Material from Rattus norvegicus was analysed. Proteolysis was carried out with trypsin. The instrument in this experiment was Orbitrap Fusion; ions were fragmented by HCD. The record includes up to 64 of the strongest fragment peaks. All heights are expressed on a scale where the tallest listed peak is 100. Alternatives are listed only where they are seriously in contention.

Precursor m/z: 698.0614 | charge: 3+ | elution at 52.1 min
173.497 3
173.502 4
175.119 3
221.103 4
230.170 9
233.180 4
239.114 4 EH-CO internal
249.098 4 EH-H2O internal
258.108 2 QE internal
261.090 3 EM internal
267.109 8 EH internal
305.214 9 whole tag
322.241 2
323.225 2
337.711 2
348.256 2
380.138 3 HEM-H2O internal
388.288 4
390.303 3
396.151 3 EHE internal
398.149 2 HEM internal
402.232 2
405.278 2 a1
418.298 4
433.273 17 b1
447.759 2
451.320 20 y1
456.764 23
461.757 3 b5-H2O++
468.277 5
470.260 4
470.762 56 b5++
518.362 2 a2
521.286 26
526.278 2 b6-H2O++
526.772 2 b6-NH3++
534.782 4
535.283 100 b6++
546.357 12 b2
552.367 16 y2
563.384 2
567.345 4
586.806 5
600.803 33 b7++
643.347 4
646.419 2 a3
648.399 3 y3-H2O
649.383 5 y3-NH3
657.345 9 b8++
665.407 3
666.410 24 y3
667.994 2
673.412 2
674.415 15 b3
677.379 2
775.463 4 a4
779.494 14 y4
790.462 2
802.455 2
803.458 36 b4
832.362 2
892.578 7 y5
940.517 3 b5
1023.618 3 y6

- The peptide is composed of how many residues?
  The peptide has 12 residues.

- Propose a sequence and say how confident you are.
  1. [TMTpro]-QLQEHEMLLNTK[TMTpro] | confident, 99%

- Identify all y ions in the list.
  y1, y2, y3, y4, y5 and y6.

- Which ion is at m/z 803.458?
  The peak at m/z 803.458 is assigned to b4, which represents the first 4 residues (QLQE), charge 1+.

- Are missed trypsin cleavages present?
  None.

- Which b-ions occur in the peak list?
  b1, b2, b3, b4, b5, b6, b7 and b8.